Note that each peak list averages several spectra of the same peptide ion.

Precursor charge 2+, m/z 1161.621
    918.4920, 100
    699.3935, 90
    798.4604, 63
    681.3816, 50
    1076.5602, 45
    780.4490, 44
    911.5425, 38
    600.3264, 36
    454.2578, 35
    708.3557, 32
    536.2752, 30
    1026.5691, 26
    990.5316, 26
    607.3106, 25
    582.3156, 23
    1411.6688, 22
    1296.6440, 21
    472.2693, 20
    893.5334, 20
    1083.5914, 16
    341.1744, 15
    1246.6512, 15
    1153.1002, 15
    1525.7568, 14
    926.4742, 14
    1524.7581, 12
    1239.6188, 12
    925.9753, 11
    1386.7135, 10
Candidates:
#1 SVATIQVVIDGYSAPLTAGNFAK (high, 99%)
Formula: C105H168N26O33
Monoisotopic mass: 2321.2267 Da
Matched intensity: 97%
Bond coverage: 12 of 22
Stretches of unproven order: S1-I5, S13-A14, P15-L16, G19-K23
Ions assigned:
- y5, 536.2752
- y6, 607.3106
- y7, 708.3557
- y9, 918.4920
- y11, 1076.5602
- y12, 1239.6188
- y13, 1296.6440
- y14, 1411.6688
- y15, 1524.7581
- y18++, 925.9753
- b5, 472.2693
- b6, 600.3264
- b7, 699.3935
- b8, 798.4604
- b9, 911.5425
- b10, 1026.5691
- b11, 1083.5914
- b12, 1246.6512
- b4-H2O, 341.1744
- b5-H2O, 454.2578
- b6-H2O, 582.3156
- b7-H2O, 681.3816
- b8-H2O, 780.4490
- b9-H2O, 893.5334
- b14-H2O, 1386.7135
- prec-NH3++, 1153.1002
- y18++ isotope, 926.4742
- y15 isotope, 1525.7568

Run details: The sample comes from Zea mays. Fragmented by CID.